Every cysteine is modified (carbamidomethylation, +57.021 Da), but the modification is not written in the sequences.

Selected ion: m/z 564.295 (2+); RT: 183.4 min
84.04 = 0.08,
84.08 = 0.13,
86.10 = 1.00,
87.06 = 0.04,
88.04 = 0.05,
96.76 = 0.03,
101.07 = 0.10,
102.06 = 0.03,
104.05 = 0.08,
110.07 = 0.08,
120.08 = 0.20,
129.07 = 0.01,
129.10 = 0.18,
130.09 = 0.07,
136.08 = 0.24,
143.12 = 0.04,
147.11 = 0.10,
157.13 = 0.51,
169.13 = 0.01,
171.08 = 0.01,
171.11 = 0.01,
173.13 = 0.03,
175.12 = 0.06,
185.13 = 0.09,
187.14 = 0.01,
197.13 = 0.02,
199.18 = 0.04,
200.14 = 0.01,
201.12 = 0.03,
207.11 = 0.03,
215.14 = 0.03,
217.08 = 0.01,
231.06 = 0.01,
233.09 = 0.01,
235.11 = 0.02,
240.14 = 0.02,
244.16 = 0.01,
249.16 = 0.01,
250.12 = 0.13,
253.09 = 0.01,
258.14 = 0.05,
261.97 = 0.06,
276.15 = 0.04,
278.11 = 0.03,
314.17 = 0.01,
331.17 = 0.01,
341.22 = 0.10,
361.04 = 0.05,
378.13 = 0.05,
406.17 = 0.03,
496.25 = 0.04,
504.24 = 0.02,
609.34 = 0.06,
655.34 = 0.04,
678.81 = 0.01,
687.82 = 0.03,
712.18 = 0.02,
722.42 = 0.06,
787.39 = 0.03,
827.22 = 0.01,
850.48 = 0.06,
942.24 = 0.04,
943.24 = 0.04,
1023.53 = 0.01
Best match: NYQLLSSFR (0.98)
Modifications: none
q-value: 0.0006
From protein: Presequence protease, mitochondrial (TRIADDRAFT_21141, B3RNZ1)
Protein positions: 5-13
Fragment ions:
- 86.10: imm. L/I
- 136.08: imm. Y
- 120.08: imm. F
- 250.12: a2
- 101.07: imm. Q
- 84.04: imm. Q-NH3
- 850.48: y7
- 175.12: y1
- 609.34: y5
- 722.42: y6
- 87.06: a1
- 496.25: y4
- 278.11: b2
- 406.17: b3
- 201.12: int LS
- 173.13: int LS-CO
- 207.11: int SF-CO
- 235.11: int SF

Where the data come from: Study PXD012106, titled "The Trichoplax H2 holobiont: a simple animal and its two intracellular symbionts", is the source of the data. The biological source of the sample is Trichoplax sp. H2. Experimental condition: material: whole animals. enzyme=trypsin. Instrument used: Q Exactive. Fragmentation used: HCD.